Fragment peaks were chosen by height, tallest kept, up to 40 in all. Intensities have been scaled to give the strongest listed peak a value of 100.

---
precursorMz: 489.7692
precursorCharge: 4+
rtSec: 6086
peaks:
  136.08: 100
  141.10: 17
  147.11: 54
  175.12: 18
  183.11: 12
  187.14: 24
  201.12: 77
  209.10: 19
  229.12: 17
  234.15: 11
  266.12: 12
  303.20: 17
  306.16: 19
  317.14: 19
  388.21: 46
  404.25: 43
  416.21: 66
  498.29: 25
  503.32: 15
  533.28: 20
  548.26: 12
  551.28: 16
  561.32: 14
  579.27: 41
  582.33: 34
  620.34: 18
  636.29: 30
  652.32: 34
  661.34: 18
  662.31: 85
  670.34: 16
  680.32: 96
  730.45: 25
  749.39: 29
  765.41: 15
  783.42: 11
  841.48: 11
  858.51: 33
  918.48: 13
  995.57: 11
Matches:
#1 RC(+57.02)VYTIPAHQNLVTGVK | 0.99
Chemical formula: C86H142N26O24S | Precursor mass error: +3.4 ppm | Share of listed intensity explained: 79% | Bonds covered: 12 of 16 | From protein: U4/U6 small nuclear ribonucleoprotein Prp4 (PRPF4, O43172)
Fragment assignments:
ion	m/z
imm(Y)	136.08
y1	147.11
VT-H2O internal	183.11
VT internal	201.12
AH internal	209.10
HQ internal	266.12
y3	303.20
PAH internal	306.16
b2	317.14
a3	388.21
y4	404.25
b3	416.21
y9 2+	498.29
y5	503.32
PAHQN internal	548.26
a4	551.28
b4	579.27
y11 2+	582.33
a5	652.32
PAHQNL internal	661.34
b5-H2O	662.31
b5	680.32
y7	730.45
y8-NH3	841.48
y8	858.51
y9	995.57

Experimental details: The specimen is from Homo sapiens. Experimental condition: material: cell line; strain: OVKATE. Digest: trypsin. The technique used to fragment the peptides was HCD.